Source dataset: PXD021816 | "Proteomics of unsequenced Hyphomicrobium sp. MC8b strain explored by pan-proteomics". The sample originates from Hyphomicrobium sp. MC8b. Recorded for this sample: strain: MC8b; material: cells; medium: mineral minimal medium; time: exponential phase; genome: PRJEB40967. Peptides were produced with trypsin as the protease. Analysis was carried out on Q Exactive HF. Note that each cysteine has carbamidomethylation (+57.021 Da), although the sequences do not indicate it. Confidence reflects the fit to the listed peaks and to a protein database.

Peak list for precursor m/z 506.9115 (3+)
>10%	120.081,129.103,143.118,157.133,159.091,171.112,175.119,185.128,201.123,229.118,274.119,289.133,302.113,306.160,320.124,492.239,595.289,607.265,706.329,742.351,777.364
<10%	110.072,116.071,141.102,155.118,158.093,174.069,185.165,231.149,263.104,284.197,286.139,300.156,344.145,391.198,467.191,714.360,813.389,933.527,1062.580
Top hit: KFDFGFAVDWMR (99%)
Mods: none | Formula: C73H99N17O17S | Monoisotopic mass: 1517.7126 Da | Precursor error: +0.1 ppm | Matched intensity: 74% | Bonds covered: 8 of 11 | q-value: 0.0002 | Protein: 3-hydroxyisobutyrate dehydrogenase (SAMN04488557_4155, A0A1I7NWW6) | Residues whose order the peaks leave open: K1-D3, F4-G5
Assignments:
- y1 +R, 175.119
- y2 +M, 306.160
- y3 +W, 492.239
- y4 +D, 607.265
- y5 +V, 706.329
- y6 +A, 777.364
- b3 +KFD, 391.198
- b5 +FG, 595.289
- b6 +F, 742.351
- b7 +A, 813.389
- y1-NH3, 158.093
- y2-NH3, 289.133
- a6, 714.360
- AV-CO internal, 143.118
- AV internal, 171.112
- FD internal, 263.104
- DW-CO internal, 274.119
- AVD internal, 286.139
- DW internal, 302.113
- DFG internal, 320.124
- FDFG internal, 467.191
- Imm-F, 120.081
- Imm-W, 159.091